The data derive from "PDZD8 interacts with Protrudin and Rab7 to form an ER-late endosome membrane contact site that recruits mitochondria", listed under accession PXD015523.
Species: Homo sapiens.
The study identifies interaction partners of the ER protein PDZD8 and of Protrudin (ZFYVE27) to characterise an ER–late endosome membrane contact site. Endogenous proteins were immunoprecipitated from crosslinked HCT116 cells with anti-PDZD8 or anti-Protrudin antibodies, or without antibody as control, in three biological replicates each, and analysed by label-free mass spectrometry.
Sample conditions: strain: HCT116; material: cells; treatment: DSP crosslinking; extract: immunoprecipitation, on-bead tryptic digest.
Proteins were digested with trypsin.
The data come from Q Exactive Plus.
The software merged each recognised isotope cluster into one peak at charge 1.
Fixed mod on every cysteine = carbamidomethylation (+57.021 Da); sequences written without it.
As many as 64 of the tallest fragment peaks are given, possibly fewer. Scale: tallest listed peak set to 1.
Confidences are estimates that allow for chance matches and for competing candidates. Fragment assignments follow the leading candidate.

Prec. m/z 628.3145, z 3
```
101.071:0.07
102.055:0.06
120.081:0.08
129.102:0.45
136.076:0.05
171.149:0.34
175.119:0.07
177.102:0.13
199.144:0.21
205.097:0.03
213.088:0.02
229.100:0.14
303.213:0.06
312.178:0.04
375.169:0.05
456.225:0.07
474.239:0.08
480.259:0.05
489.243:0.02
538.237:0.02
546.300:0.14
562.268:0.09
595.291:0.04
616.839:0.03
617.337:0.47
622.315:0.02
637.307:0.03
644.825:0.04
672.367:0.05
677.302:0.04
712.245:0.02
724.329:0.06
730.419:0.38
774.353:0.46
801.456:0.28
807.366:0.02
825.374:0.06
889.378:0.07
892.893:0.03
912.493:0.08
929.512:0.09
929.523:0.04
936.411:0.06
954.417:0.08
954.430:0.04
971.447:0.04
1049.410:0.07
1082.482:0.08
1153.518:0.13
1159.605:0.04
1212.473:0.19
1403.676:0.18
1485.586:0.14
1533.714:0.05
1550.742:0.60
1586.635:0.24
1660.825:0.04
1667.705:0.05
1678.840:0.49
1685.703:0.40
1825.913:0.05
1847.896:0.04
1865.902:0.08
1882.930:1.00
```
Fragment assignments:
y2 303.21
y4 546.30
y5 617.34
y6 730.42
y7 801.46
y8 929.51
y10 1159.61
y11++ 644.83
y12 1403.68
y13 1550.74
y14 1678.84
y15 1825.91
b2 205.10
b4 480.26
b5 595.29
b6 724.33
b7 825.37
b8 954.42
b9 1082.48
b10 1153.52
y1-H2O 129.10
y8-NH3 912.49
y13-NH3 1533.71
y14-H2O 1660.83
b7-H2O 807.37
b8-H2O 936.41
a2 177.10
prec-H2O+++ 622.32
prec 1882.93
imm(Q) 101.07
imm(E) 102.06
imm(F) 120.08
Plausible peptides: {"GFKFDETEQALANERK": "near certain"}
Modified residues: none; Molecular formula: C82H127N23O28; Error: -0.2 ppm; Backbone bonds with an ion: 13 of 15; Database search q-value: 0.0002; Source protein: Probable ATP-dependent RNA helicase DDX46 (DDX46, Q7L014); Residues: 777-792; Protein's organism: Homo sapiens; Neutral mass: 1881.922 Da